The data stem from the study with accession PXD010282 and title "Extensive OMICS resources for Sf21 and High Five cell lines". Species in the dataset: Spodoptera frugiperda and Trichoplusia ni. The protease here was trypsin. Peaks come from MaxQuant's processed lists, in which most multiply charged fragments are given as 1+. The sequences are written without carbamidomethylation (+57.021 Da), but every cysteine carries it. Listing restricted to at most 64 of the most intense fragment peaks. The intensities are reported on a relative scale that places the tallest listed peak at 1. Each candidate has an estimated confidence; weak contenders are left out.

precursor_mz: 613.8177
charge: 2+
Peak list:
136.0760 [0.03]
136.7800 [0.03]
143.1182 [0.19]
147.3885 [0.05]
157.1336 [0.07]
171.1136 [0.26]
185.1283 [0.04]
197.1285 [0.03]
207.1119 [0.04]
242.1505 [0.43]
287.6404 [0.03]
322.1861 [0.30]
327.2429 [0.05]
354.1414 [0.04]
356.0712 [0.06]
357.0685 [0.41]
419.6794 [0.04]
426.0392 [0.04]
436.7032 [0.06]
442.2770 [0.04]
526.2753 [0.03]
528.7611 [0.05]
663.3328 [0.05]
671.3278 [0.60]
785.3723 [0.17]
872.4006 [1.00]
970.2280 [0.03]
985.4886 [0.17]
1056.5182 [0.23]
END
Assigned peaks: 322.1861 (y(2) +FR) | 671.3278 (y(5) +PHD) | 785.3723 (y(6) +N) | 872.4006 (y(7) +S) | 436.7032 (y(7)^2+) | 985.4886 (y(8) +I) | 1056.5182 (y(9) +A) | 528.7611 (y(9)^2+) | 171.1136 (b(2) +GL) | 242.1505 (b(3) +A) | 143.1182 (a(2)) | 157.1336 (int LA-CO) | 185.1283 (int LA)
Leading candidate: GLAISNPHDFR (99%)
Mods: none
Chemical formula: C54H83N17O16
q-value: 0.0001
Stretches of unproven order: G1-L2, P7-D9, F10-R11